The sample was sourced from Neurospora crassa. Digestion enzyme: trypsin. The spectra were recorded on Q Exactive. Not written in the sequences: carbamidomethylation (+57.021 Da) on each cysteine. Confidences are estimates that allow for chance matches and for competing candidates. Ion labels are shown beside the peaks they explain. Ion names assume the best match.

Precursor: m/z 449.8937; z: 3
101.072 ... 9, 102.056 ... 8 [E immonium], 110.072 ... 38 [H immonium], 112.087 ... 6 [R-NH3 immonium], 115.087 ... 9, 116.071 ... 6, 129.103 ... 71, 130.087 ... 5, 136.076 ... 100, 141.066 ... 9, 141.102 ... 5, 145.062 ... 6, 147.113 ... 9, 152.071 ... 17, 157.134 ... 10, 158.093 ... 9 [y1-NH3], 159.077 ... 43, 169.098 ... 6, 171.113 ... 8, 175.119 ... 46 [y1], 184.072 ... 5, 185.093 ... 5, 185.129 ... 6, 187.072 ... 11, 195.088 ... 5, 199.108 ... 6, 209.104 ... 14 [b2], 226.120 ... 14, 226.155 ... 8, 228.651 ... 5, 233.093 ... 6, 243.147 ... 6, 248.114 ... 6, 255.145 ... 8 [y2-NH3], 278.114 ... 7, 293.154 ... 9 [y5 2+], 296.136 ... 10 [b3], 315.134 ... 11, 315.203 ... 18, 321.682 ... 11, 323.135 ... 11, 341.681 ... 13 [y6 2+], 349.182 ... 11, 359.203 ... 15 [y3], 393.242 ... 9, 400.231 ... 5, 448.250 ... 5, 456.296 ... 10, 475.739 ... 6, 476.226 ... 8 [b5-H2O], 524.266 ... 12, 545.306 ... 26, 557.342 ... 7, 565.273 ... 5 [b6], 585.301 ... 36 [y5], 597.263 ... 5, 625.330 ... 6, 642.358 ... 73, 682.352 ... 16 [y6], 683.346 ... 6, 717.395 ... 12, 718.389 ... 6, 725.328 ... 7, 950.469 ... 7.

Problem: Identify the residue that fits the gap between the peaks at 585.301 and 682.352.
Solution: The separation is 97.051, consistent with proline (P) at residue mass 97.053.

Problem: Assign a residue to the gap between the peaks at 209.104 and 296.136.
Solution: Gap: 87.032 | Match: serine (S) | Residue mass: 87.032

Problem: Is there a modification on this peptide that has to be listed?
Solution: No reportable modification.

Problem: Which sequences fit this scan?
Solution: HASPTATPPESPR
Conf.: 0.99

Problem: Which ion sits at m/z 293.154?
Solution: m/z 293.154 is labelled y5 2+, which refers to the last 5 residues (PESPR), charge 2+.

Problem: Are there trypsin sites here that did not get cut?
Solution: The peptide contains none.

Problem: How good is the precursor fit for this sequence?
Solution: Theory gives m/z 449.8932; the error is then +1.0 ppm.